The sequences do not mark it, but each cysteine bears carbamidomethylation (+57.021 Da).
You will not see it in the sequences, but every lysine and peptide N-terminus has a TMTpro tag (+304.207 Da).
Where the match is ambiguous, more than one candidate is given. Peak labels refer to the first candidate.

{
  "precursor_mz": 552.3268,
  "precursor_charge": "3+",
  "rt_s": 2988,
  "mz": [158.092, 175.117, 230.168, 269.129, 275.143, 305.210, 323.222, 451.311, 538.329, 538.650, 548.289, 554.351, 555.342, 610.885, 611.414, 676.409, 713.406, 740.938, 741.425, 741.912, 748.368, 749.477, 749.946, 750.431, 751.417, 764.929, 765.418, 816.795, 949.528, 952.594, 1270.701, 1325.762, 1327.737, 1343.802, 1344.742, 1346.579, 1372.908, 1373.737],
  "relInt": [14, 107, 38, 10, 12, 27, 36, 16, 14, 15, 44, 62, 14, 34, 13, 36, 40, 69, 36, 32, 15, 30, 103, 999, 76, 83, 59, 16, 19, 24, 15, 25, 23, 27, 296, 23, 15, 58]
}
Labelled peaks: {"y1 +R": 175.117, "y4 +LME": 548.289, "y6 +AE": 748.368, "b5++": 554.351, "b6++ +L": 610.885, "b7++ +M": 676.409, "b8++ +E": 740.938, "y1-NH3": 158.092}
Best hit: GLKAELMER [fairly high]
PTMs: only the fixed ones
Chemical formula: C60[13C]14H129N15[15N]4O20S
Calculated mass: 1653.9733 Da
Matched intensity: 15%
Cleavages seen: 5 of 8
Stretches of unproven order: G1-K3, A4-E5

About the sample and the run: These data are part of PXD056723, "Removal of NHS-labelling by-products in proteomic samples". The study covers Homo sapiens and Bos taurus. Sample details: strain: Expi293; material: cell line tryptic peptides; treatment: Tris quench. Protease used: trypsin. The spectra come from Orbitrap Ascend, and fragmentation was by HCD.